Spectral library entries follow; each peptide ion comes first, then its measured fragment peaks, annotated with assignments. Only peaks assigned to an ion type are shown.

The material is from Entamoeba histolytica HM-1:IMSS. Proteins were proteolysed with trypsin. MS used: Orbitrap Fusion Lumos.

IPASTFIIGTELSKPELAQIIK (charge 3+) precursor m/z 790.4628
  mz:169.097 ab:3860 (int PA)
  mz:183.149 ab:1902 (a(2))
  mz:201.124 ab:867 (int LS)
  mz:211.144 ab:2502 (b(2))
  mz:216.134 ab:1997 (int SK)
  mz:227.103 ab:724 (int PE)
  mz:242.150 ab:849 (int QI)
  mz:256.130 ab:1853 (int PAS)
  mz:260.197 ab:2114 (y(2))
  mz:282.182 ab:891 (b(3))
  mz:318.145 ab:1111 (int STF-H2O)
  mz:336.156 ab:849 (int STF)
  mz:357.178 ab:1010 (int PAST)
  mz:362.208 ab:707 (int TFI)
  mz:373.282 ab:728 (y(3))
  mz:401.204 ab:721 (int IGTE)
  mz:449.240 ab:900 (int STFI)
  mz:504.246 ab:1646 (int PASTF)
  mz:539.280 ab:1155 (int PELAQ)
  mz:572.377 ab:767 (y(5))
  mz:589.335 ab:780 (a(6))
  mz:599.319 ab:995 (b(6)-H2O)
  mz:617.330 ab:3413 (b(6))
  mz:652.370 ab:1229 (int PELAQI)
  mz:730.414 ab:2639 (b(7))
  mz:752.765 ab:2896 (y(21)(3+))
  mz:763.943 ab:2391 (y(14)(2+))
  mz:820.485 ab:3062 (y(15)(2+))
  mz:843.501 ab:927 (b(8))
  mz:877.028 ab:2279 (y(16)(2+))
  mz:911.557 ab:10000 (y(8))
  mz:950.563 ab:1627 (y(17)(2+))
  mz:1039.651 ab:1543 (y(9))
  mz:1044.600 ab:2856 (y(19)(2+))
  mz:1080.119 ab:2156 (y(20)(2+))
  mz:1126.685 ab:2571 (y(10))
  mz:1128.653 ab:844 (y(21)(2+))
  mz:1129.149 ab:1482 (y(21)(2+) iso1)
  mz:1130.610 ab:782 (b(11))
  mz:1239.760 ab:980 (y(11))
  mz:1469.861 ab:842 (y(13))
  mz:1526.877 ab:3079 (y(14))
  mz:1639.954 ab:1560 (y(15))
Probability: 99%

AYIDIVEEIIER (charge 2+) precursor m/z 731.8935
  mz:175.119 ab:7143 (y(1))
  mz:207.113 ab:8991 (a(2))
  mz:235.108 ab:6193 (b(2))
  mz:463.222 ab:2611 (b(4))
  mz:659.372 ab:2239 (y(5))
  mz:788.417 ab:5096 (y(6))
  mz:887.486 ab:10000 (y(7))
  mz:1000.567 ab:3121 (y(8))
  mz:1115.592 ab:9691 (y(9))
  mz:1228.678 ab:3292 (y(10))
Probability: 99%

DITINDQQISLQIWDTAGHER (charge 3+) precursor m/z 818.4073
  mz:175.119 ab:2196 (y(1))
  mz:187.144 ab:3342 (int IT-CO)
  mz:197.128 ab:712 (int IT-H2O)
  mz:201.123 ab:10000 (a(2))
  mz:214.155 ab:604 (int QI-CO)
  mz:215.139 ab:1174 (int IT)
  mz:228.134 ab:491 (int IN)
  mz:229.118 ab:3505 (b(2))
  mz:230.077 ab:443 (int ND)
  mz:242.150 ab:747 (int QI)
  mz:244.093 ab:732 (int DQ)
  mz:257.124 ab:546 (int QQ)
  mz:304.161 ab:725 (y(2))
  mz:312.156 ab:3778 (b(3)-H2O)
  mz:329.182 ab:808 (int TIN)
  mz:330.166 ab:2992 (b(3))
  mz:358.135 ab:888 (int NDQ)
  mz:372.150 ab:700 (int DQQ)
  mz:425.240 ab:1046 (b(4)-H2O)
  mz:441.218 ab:499 (y(3))
  mz:442.263 ab:548 (int ITIN)
  mz:486.191 ab:1190 (int NDQQ)
  mz:498.241 ab:1122 (y(4))
  mz:569.277 ab:812 (y(5))
  mz:670.327 ab:2754 (y(6))
  mz:785.351 ab:2433 (y(7))
  mz:800.383 ab:573 (b(7))
  mz:882.442 ab:636 (y(15)-H2O(2+))
  mz:971.432 ab:5947 (y(8))
  mz:1005.986 ab:618 (y(17)(2+))
  mz:1006.482 ab:1078 (y(17)(2+) iso1)
  mz:1084.515 ab:3121 (y(9))
  mz:1195.552 ab:839 (y(10)-NH3)
  mz:1212.575 ab:2458 (y(10))
  mz:1325.659 ab:1265 (y(11))
  mz:1395.659 ab:528 (y(12)-NH3)
  mz:1412.690 ab:4858 (y(12))
  mz:1525.774 ab:1549 (y(13))
Probability: 99%

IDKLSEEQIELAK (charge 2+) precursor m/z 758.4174
  mz:200.140 ab:389 (y(2)-H2O)
  mz:201.123 ab:876 (a(2))
  mz:218.150 ab:2354 (y(2))
  mz:229.118 ab:942 (b(2))
  mz:242.150 ab:678 (int QI)
  mz:244.129 ab:3194 (int DK)
  mz:329.221 ab:385 (a(3))
  mz:331.234 ab:1993 (y(3))
  mz:339.203 ab:1186 (b(3)-H2O)
  mz:353.183 ab:373 (int EQI-H2O)
  mz:357.213 ab:2353 (b(3))
  mz:371.193 ab:346 (int EQI)
  mz:442.268 ab:397 (y(4)-H2O)
  mz:442.305 ab:686 (a(4))
  mz:444.246 ab:319 (int DKLS)
  mz:452.287 ab:2009 (b(4)-H2O)
  mz:460.277 ab:1797 (y(4))
  mz:470.298 ab:3936 (b(4))
  mz:472.242 ab:351 (b(8)(2+))
  mz:474.184 ab:714 (int SEEQ)
  mz:557.331 ab:344 (b(5))
  mz:573.360 ab:1038 (y(5))
  mz:644.361 ab:3387 (y(11)(2+))
  mz:701.417 ab:640 (y(6))
  mz:701.875 ab:1672 (y(12)(2+))
  mz:749.414 ab:679 (p-H2O(2+))
  mz:749.911 ab:731 (p-NH3(2+))
  mz:830.469 ab:1234 (y(7))
  mz:943.472 ab:946 (b(8))
  mz:959.505 ab:1740 (y(8))
  mz:1028.530 ab:367 (y(9)-H2O)
  mz:1046.535 ab:10000 (y(9))
  mz:1056.561 ab:415 (b(9))
  mz:1141.614 ab:519 (y(10)-H2O)
  mz:1159.620 ab:5234 (y(10))
  mz:1185.599 ab:921 (b(10))
  mz:1298.690 ab:350 (b(11))
Probability: 99%